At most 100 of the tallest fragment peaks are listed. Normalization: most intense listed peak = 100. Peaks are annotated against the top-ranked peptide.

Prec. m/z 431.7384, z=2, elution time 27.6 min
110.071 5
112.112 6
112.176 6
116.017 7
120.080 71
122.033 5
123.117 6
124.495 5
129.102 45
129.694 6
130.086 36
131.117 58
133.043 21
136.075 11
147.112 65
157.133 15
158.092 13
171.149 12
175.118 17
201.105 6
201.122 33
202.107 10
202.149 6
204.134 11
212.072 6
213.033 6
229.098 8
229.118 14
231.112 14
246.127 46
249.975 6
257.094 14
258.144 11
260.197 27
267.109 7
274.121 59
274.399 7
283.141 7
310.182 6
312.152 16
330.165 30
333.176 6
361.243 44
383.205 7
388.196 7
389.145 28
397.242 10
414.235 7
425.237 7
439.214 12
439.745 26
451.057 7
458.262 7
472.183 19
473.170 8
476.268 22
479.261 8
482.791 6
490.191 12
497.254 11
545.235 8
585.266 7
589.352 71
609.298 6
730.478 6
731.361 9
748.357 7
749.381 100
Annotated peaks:
- y1 +K, 147.11
- y2 +L, 260.20
- y3 +T, 361.24
- y4 +D, 476.27
- y5 +L, 589.35
- y6 +C[Carbamidomethyl], 749.38
- b2 +IC[Carbamidomethyl], 274.12
- y1-H2O, 129.10
- y1-NH3, 130.09
- y4-H2O, 458.26
- b5-H2O, 585.27
- a2, 246.13
- int LDT-H2O, 312.15
- int LDT, 330.17
- int C[Carbamidomethyl]LD, 389.15
- int C[Carbamidomethyl]LDT, 490.19
- imm C(cam), 133.04
Proposed peptides: {"IC[Carbamidomethyl]LDTLK": 0.99}
Mods: carbamidomethylation on C2
Precursor mass error: -0.9 ppm
Cleavages seen: 6 of 6
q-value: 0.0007
Measured neutral mass: 861.462 Da
Residues whose order the peaks leave open: none

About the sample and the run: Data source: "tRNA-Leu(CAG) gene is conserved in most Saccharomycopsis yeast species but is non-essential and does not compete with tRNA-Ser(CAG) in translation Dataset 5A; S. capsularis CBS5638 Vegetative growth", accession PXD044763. The material is from Saccharomycopsis capsularis. Sample details: strain: CBS5638; material: cells; time: 3 days (vegetative growth); medium: YPD agar. Digestion enzyme: trypsin. The fragmentation method was HCD, and the measurements were made on Q Exactive.